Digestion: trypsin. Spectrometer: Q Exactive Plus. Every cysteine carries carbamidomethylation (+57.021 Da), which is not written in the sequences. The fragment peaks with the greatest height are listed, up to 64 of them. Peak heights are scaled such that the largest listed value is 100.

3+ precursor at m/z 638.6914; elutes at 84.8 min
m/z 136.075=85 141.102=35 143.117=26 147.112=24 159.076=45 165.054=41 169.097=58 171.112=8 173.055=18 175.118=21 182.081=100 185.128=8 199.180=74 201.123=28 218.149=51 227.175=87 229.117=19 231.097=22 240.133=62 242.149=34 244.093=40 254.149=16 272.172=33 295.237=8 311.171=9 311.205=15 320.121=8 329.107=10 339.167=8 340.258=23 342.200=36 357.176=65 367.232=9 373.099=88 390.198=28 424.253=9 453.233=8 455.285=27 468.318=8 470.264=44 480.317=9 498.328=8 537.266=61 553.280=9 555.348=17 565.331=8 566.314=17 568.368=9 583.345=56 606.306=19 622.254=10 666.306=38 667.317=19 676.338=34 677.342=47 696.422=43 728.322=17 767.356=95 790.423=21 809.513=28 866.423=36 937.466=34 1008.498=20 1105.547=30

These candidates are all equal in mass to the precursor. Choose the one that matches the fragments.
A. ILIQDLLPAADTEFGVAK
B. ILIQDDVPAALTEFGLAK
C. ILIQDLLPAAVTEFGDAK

Best fit: C
Tally of matched b and y ions: 13 for A, 6 for B and 17 for C.

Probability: 0.99
Peak labels: 147.11: y1, 199.18: a2, 201.12: y2-NH3, 218.15: y2, 227.18: b2, 240.13: int(PAA), 242.15: int(AAV), 244.09: int(GDA), 320.12: int(FGD), 340.26: b3, 342.20: int(DLL), 357.18: int(IQD), 390.20: y4, 468.32: b4, 470.26: int(LIQD), 537.27: y5, 553.28: y11^2, 555.35: a5, 565.33: b5-H2O, 566.31: b5-NH3, 583.35: b5, 666.31: y6, 696.42: b6, 767.36: y7, 809.51: b7, 866.42: y8, 937.47: y9, 1008.50: y10, 1105.55: y11